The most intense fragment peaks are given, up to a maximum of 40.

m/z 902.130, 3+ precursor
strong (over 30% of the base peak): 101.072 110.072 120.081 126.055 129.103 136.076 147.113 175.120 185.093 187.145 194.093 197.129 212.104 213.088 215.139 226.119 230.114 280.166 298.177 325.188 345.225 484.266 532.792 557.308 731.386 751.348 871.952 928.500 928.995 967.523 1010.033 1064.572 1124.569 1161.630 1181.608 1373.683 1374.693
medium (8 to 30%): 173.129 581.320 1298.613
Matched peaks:
101.07: a(1)+
136.08: imm Y
175.12: y(1)+
212.10: b(2)-H2O+
213.09: b(2)-NH3+
230.11: b(2)+
325.19: b(3)-H2O+
345.23: y(3)+
557.31: y(5)+
871.95: y(15)++
928.50: y(16)++
929.00: y(16)++ 13C
1010.03: y(17)++
1181.61: y(20)++
Putative IDs: {"QTILN(deam)DYITSQQMQVNLRPDVAR": "80%", "QTILNDYITSQQMQVNLRPDVAR selected as M+1": "10%"}
A deamidated peptide is hard to tell from a heavier isotope of the unmodified one.

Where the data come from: Sampled organism(s): Homo sapiens. Experimental condition: material: peripheral blood mononuclear cells; treatment: inflammatory stimulation plus dexamethasone; extract: nuclear proteins; method: Q Exactive LC-MS/MS. The peptides come from proteins digested with trypsin. Fragmentation = HCD.